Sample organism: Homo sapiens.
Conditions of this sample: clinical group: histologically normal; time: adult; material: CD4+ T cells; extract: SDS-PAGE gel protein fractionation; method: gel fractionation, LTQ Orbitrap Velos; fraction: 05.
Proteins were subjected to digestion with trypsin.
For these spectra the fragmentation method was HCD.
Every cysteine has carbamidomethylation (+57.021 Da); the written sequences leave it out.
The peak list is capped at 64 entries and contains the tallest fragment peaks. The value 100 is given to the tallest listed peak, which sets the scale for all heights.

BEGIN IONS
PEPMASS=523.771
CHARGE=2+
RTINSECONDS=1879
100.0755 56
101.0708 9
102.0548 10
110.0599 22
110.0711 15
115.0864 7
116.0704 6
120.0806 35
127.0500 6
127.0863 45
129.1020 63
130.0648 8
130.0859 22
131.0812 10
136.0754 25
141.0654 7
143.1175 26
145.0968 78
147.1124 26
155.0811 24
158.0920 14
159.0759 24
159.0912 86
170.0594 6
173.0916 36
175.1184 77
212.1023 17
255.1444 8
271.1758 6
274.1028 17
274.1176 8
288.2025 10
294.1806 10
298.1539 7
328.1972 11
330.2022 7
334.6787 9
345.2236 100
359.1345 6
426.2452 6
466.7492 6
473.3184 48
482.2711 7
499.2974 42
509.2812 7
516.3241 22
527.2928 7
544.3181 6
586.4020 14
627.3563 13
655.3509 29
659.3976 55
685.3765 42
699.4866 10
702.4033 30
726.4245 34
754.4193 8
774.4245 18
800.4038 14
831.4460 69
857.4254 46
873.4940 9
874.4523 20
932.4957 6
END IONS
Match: (+43.01)-ATGDWKGLR
Reliability: 99%
Monoisotopic mass: 1045.5305 Da | Intensity explained: 35% | Bonds covered: 8 of 8 | From protein: Large ribosomal subunit protein uL11 (RPL12, P30050) | Position in protein: 49-57 | Protein's organism: Homo sapiens | Observed mass: 1045.527 Da
Annotation: y1-NH3 = 158.0920, Imm-W = 159.0912, y1 = 175.1184, y2-NH3 = 271.1758, internal TGD = 274.1028, y2 = 288.2025, y3-NH3 = 328.1972, y5++ = 330.2022, y3 = 345.2236, internal GDW = 359.1345, y8++ = 466.7492, y4 = 473.3184, y5 = 659.3976, y6 = 774.4245, y7 = 831.4460, y8 = 932.4957